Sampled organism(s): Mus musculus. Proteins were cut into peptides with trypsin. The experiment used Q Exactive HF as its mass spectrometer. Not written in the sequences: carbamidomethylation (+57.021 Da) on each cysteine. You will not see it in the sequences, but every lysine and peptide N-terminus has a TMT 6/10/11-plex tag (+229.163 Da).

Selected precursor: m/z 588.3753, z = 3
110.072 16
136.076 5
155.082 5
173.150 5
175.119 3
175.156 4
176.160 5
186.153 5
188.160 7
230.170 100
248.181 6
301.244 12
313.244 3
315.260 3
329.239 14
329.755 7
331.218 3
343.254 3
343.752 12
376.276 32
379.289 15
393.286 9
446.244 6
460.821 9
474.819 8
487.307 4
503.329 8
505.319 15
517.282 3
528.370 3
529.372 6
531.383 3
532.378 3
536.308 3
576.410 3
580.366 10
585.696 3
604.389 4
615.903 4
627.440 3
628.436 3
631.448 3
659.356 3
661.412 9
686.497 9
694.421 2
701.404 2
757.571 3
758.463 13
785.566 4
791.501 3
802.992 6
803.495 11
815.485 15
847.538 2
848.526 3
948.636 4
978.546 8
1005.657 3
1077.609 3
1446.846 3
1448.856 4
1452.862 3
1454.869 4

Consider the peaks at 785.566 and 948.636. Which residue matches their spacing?
The match is tyrosine (Y): gap 163.070, residue mass 163.063.

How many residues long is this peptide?
A total of 10 residues.

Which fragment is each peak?
y(1) +K at 376.276 | y(2) +E at 505.319 | y(3) +V at 604.389 | y(4) +G at 661.412 | y(5) +P at 758.463 | y(6) +G at 815.485 | y(7) +Y at 978.546 | y(8) +V at 1077.609 | b(1) +V at 329.239 | b(2) +K at 686.497 | b(2)++ at 343.752 | b(3) +V at 785.566 | b(3)++ at 393.286 | b(4) +Y at 948.636 | b(4)++ at 474.819 | b(5) +G at 1005.657 | b(5)++ at 503.329 | b(7)++ +PG at 580.366 | b(9)++ +VE at 694.421 | y(2)-H2O at 487.307 | a(1) at 301.244 | a(3) at 757.571 | internal-GP at 155.082 | imm(Y) at 136.076 | tag ion at 230.170

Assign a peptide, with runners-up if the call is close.
VKVYGPGVEK
Certainty: confident
Competing matches: none